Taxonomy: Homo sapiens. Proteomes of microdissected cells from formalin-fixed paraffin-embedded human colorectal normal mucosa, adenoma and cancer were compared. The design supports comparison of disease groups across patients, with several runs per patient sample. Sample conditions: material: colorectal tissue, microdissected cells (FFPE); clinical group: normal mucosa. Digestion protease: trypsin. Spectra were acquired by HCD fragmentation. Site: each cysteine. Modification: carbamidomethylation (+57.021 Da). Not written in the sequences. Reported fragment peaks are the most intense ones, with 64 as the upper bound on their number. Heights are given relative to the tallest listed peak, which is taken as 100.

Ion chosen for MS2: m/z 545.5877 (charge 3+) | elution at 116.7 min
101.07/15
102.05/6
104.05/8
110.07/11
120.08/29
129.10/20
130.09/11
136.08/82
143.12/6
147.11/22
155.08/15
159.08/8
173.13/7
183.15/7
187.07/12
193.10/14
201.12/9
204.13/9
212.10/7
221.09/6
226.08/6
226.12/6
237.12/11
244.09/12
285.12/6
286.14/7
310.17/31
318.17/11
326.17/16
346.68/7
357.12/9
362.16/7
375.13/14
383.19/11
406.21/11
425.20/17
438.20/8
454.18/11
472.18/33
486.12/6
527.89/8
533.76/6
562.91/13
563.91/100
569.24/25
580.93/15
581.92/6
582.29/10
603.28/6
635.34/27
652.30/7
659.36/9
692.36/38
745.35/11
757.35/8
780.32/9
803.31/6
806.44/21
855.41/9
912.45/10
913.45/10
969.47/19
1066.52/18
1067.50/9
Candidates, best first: {"QDMPPPGGYGPIDYK": 0.99}
Modified residues: none | Molecular formula: C74H107N17O23S | Monoisotopic mass: 1633.7446 Da | Precursor mass error: -2.1 ppm | Residues whose order the peaks leave open: Q1-D2, P11-I12
Identified fragments: 147.11 -> y1 +K | 310.17 -> y2 +Y | 425.20 -> y3 +D | 635.34 -> y5 +PI | 318.17 -> y5++ | 692.36 -> y6 +G | 346.68 -> y6++ | 855.41 -> y7 +Y | 912.45 -> y8 +G | 969.47 -> y9 +G | 1066.52 -> y10 +P | 533.76 -> y10++ | 582.29 -> y11++ +P | 244.09 -> b2 +QD | 375.13 -> b3 +M | 472.18 -> b4 +P | 569.24 -> b5 +P | 780.32 -> b8 +PGG | 129.10 -> y1-H2O | 130.09 -> y1-NH3 | 226.08 -> b2-H2O | 357.12 -> b3-H2O | 454.18 -> b4-H2O | 101.07 -> a1 | 155.08 -> internal-PG | 193.10 -> internal-GY-CO | 212.10 -> internal-PGG | 221.09 -> internal-GY | 326.17 -> internal-PID | 383.19 -> internal-GPID | 406.21 -> internal-PPPGG | 104.05 -> immonium M | 136.08 -> immonium Y | 913.45 -> y8 iso1